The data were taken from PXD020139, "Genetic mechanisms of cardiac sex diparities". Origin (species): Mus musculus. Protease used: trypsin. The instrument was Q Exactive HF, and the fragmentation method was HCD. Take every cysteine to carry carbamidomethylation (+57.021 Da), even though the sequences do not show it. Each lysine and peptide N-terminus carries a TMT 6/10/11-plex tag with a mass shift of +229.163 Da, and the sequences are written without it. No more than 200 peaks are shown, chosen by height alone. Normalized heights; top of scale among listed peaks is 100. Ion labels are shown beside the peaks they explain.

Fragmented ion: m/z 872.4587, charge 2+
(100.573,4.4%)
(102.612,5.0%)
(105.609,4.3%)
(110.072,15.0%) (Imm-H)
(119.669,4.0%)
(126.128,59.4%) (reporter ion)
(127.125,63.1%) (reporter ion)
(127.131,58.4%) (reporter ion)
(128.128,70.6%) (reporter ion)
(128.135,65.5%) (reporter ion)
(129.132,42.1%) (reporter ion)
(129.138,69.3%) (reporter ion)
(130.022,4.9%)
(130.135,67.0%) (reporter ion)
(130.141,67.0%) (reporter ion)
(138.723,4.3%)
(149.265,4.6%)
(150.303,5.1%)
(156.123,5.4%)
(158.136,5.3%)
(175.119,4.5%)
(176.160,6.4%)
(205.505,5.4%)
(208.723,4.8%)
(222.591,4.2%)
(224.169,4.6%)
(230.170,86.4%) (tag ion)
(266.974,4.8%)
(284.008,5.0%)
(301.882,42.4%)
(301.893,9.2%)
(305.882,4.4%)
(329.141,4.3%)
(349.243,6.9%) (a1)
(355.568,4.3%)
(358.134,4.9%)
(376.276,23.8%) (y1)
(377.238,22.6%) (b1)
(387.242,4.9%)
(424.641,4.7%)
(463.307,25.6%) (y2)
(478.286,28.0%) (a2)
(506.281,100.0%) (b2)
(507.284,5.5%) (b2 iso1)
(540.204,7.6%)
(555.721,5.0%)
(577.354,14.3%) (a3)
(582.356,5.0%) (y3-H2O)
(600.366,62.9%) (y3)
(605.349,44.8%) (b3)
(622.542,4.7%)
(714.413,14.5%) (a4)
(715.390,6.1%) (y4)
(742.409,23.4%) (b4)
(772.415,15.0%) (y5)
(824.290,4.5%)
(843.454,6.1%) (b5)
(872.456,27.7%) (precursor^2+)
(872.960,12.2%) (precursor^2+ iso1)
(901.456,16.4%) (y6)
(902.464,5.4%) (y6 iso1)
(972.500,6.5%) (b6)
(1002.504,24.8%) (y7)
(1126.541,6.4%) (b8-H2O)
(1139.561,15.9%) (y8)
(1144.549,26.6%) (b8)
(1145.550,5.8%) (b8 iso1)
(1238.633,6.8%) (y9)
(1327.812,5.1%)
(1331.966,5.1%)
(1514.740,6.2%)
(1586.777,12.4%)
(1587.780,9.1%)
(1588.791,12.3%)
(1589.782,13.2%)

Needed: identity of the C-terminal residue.
Lysine, i.e. K.

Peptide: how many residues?
11 amino acid residues.

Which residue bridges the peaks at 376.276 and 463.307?
The residue mass of serine (S) is 87.032, which matches the gap of 87.031.

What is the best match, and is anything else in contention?
1) FEVHTEGDHSK (99%)

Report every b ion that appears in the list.
b1, b2, b3, b4, b5, b6 and b8.

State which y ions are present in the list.
y1, y2, y3, y4, y5, y6, y7, y8 and y9.

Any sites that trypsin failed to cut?
No missed cleavages.